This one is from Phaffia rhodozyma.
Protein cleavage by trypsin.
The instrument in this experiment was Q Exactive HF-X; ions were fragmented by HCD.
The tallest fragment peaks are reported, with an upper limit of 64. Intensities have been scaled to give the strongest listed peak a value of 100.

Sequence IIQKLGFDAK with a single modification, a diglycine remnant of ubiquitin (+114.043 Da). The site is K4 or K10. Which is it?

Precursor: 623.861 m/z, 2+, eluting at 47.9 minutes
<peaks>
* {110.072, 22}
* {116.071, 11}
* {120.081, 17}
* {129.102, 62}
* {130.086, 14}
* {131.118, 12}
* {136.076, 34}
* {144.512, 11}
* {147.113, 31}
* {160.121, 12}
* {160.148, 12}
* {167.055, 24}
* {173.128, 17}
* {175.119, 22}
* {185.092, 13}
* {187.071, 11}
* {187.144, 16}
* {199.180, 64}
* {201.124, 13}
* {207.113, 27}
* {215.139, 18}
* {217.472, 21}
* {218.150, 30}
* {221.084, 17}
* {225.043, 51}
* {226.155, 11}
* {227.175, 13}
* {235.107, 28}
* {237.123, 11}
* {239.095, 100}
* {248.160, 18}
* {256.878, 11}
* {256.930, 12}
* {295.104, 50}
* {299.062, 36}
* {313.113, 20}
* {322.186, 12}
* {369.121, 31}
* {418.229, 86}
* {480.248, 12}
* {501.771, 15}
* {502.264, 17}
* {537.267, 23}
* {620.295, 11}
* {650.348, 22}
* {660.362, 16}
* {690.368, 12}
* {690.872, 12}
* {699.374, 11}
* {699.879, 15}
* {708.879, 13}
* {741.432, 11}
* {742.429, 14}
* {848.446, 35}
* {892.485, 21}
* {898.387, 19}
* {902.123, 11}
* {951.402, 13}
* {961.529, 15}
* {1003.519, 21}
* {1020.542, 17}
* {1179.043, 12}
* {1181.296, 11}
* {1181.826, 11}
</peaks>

The ion evidence from y1 at 147.113, y2 at 218.150 and y5 at 537.267 matches a modified K4 and not a modification on K10. IIQK(+114.04)LGFDAK, with K4 as the site.

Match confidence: 0.99
Assignments:
| m/z | ion |
|---|---|
| 120.081 | imm(F) |
| 129.102 | y1-H2O |
| 130.086 | y1-NH3 |
| 147.113 | y1 |
| 199.180 | a2 |
| 201.124 | y2-NH3 |
| 218.150 | y2 |
| 227.175 | b2 |
| 480.248 | y4 |
| 501.771 | y8-H2O++ |
| 502.264 | y8-NH3++ |
| 537.267 | y5 |
| 650.348 | y6 |
| 892.485 | y7 |
| 1003.519 | y8-NH3 |
| 1020.542 | y8 |